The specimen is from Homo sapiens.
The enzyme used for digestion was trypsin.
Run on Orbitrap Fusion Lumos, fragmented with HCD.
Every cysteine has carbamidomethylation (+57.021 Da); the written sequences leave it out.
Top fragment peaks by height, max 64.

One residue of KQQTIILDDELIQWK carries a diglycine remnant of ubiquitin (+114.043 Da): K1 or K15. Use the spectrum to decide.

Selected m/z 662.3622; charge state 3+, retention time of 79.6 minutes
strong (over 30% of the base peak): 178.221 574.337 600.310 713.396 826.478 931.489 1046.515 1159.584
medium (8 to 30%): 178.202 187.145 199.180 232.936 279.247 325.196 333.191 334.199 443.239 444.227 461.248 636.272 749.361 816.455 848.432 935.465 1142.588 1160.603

The modified residue is K1: K(+114.04)QQTIILDDELIQWK. Agreement with b5 at 713.396, b6 at 826.478 and y8 at 1046.515 is found for K1 but not for K15.

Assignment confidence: almost certain
Identified fragments:
ion	m/z
y2	333.19
y3-H2O	443.24
y3-NH3	444.23
y3	461.25
y4	574.34
b4	600.31
b5	713.40
y6	816.46
b6	826.48
y7	931.49
y8	1046.52
y9-NH3	1142.59
y9	1159.58